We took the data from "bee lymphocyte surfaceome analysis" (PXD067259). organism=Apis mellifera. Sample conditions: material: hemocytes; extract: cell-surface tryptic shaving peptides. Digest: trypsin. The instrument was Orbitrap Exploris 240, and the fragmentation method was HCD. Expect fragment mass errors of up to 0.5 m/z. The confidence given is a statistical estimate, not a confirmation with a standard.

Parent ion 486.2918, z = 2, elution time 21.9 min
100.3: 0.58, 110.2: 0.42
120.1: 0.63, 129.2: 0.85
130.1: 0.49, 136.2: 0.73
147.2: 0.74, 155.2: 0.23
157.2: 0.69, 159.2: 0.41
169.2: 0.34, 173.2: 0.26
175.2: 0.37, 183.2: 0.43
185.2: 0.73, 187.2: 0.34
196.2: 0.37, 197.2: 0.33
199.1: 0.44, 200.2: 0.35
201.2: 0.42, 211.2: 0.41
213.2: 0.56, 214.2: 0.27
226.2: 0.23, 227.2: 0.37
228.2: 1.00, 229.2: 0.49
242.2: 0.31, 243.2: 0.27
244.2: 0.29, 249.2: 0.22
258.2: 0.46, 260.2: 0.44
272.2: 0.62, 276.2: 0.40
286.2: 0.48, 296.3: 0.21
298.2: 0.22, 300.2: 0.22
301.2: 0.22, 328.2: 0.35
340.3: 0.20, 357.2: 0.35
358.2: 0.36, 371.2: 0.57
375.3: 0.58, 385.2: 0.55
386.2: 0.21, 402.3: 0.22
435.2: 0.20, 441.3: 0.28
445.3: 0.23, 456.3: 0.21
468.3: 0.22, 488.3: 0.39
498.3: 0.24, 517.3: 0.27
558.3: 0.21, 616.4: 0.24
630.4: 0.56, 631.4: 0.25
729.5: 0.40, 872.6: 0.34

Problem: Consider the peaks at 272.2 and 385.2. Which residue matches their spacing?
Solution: The gap equals 113.0 and corresponds to leucine or isoleucine (L/I), which has a residue mass of 113.1.

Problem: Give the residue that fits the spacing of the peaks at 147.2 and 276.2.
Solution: A difference of 129.0 is observed; it matches glutamate (E), residue mass 129.0.

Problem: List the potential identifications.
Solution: VGDLVIVEK [high]

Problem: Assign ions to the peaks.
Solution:
- a2, 129.2
- y1, 147.2
- b2, 157.2
- a3, 244.2
- b3, 272.2
- y2, 276.2
- y3, 375.3
- b4, 385.2
- b4 iso1, 386.2
- y4, 488.3
- y8, 872.6

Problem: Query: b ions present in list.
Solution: b2, b3 and b4.

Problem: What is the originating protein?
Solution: Phospholipid-transporting ATPase (LOC413138, A0A7M7GZR3), residues 206 to 214.

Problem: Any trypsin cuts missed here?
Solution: Missed cleavages: none.

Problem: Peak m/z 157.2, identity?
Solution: The signal at m/z 157.2 is annotated b2: the first 2 residues (VG), charge 1+.